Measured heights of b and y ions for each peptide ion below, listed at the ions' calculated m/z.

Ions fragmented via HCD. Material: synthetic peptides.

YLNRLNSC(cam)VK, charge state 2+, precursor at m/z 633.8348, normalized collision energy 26
- 147.113   87 = y1
- 246.181   35 = y2
- 277.155   17 = b2
- 493.244   17 = y4
- 511.248   12 = b8^2+
- 547.299   28 = b4
- 607.287   18 = y5
- 660.383   11 = b5
- 774.426   13 = b6
- 861.458   19 = b7
- 990.515   13 = y8
- 1021.488   74 = b8
- 1120.557   100 = b9

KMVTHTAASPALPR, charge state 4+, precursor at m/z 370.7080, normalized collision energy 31
- 136.589   7 = y2^2+
- 175.119   62 = y1
- 272.172   100 = y2
- 277.176   7 = y5^2+
- 299.163   6 = b5^2+
- 349.686   6 = b6^2+
- 385.205   10 = b7^2+
- 385.256   35 = y3
- 420.723   18 = b8^2+
- 456.293   21 = y4
- 460.259   2 = b4
- 464.239   28 = b9^2+
- 512.766   6 = b10^2+
- 548.284   2 = b11^2+
- 553.346   3 = y5
- 597.318   5 = b5
- 698.365   2 = b6
- 769.403   2 = b7
- 840.440   2 = b8
- 927.472   9 = b9

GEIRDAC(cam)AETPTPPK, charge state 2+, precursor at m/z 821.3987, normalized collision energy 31
- 147.113   3 = y1
- 187.071   1 = b2
- 244.166   17 = y2
- 300.155   1 = b3
- 341.218   100 = y3
- 442.266   1 = y4
- 456.257   2 = b4
- 501.719   2 = b9^2+
- 536.261   1 = y10^2+
- 539.319   6 = y5
- 552.243   5 = b10^2+
- 571.283   3 = b5
- 600.769   2 = b11^2+
- 640.366   6 = y6
- 651.293   2 = b12^2+
- 699.820   1 = b13^2+
- 728.367   23 = y13^2+
- 748.346   1 = b14^2+
- 769.409   1 = y7
- 802.351   2 = b7
- 840.446   1 = y8
- 873.388   3 = b8
- 1000.477   1 = y9
- 1002.431   14 = b9
- 1071.514   3 = y10
- 1103.479   19 = b10
- 1186.541   2 = y11
- 1301.579   49 = b12

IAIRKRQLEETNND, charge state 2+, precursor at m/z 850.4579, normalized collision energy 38
- 185.128   56 = b2
- 248.088   28 = y2
- 454.314   30 = b4
- 554.851   71 = b9^2+
- 619.372   82 = b10^2+
- 726.918   39 = b12^2+
- 738.510   18 = b6
- 783.939   100 = b13^2+
- 1246.602   29 = y10

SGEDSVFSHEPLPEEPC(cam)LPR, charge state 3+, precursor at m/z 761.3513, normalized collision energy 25
- 145.061   4 = b2
- 175.119   1 = y1
- 272.172   5 = y2
- 274.103   5 = b3
- 321.673   12 = y5^2+
- 385.256   1 = y3
- 389.130   6 = b4
- 476.162   3 = b5
- 499.242   100 = y8^2+
- 538.220   7 = b10^2+
- 545.286   1 = y4
- 555.784   2 = y9^2+
- 575.231   3 = b6
- 586.746   15 = b11^2+
- 604.311   3 = y10^2+
- 642.339   33 = y5
- 668.832   1 = y11^2+
- 691.815   2 = b13^2+
- 722.299   1 = b7
- 737.361   3 = y12^2+
- 756.336   5 = b14^2+
- 771.382   11 = y6
- 780.877   4 = y13^2+
- 820.857   4 = b15^2+
- 854.412   11 = y14^2+
- 900.424   8 = y7
- 903.946   5 = y15^2+
- 946.390   2 = b9
- 947.462   6 = y16^2+
- 997.477   51 = y8
- 1004.975   8 = y17^2+
- 1069.497   2 = y18^2+
- 1075.433   9 = b10
- 1110.561   4 = y9
- 1172.485   1 = b11
- 1207.614   6 = y10
- 1285.570   34 = b12
- 1640.708   1 = b15

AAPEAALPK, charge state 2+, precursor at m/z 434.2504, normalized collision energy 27
- 143.081   5 = b2
- 147.113   4 = y1
- 244.166   4 = y2
- 363.213   100 = y7^2+
- 369.177   2 = b4
- 398.732   3 = y8^2+
- 499.324   6 = y5
- 628.366   6 = y6
- 725.419   13 = y7

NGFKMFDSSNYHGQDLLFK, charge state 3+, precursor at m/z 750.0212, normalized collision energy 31
- 147.113   94 = y1
- 172.072   41 = b2
- 294.181   100 = y2
- 319.140   76 = b3
- 479.261   41 = y8^2+
- 520.349   32 = y4
- 578.276   27 = b5
- 704.846   36 = y12^2+
- 725.344   11 = b6
- 762.360   15 = y13^2+
- 820.456   83 = y7
- 835.894   33 = y14^2+
- 840.371   13 = b7
- 864.857   80 = b15^2+
- 901.414   78 = y15^2+
- 921.399   35 = b16^2+
- 957.515   50 = y8
- 965.462   45 = y16^2+
- 977.941   32 = b17^2+
- 1120.579   9 = y9
- 1291.541   11 = b11

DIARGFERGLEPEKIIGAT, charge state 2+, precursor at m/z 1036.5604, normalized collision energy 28
- 456.257   7 = b4
- 602.387   10 = y6
- 622.823   8 = b11^2+
- 735.870   16 = b13^2+
- 789.389   10 = b7
- 799.918   13 = b14^2+
- 828.483   27 = y8
- 856.460   14 = b15^2+
- 886.986   2 = y16^2+
- 913.002   17 = b16^2+
- 922.505   5 = y17^2+
- 941.513   11 = b17^2+
- 945.490   5 = b8
- 957.525   2 = y9
- 977.031   36 = b18^2+
- 979.047   100 = y18^2+
- 1115.596   2 = b10
- 1127.631   3 = y11
- 1244.638   17 = b11
- 1283.732   4 = y12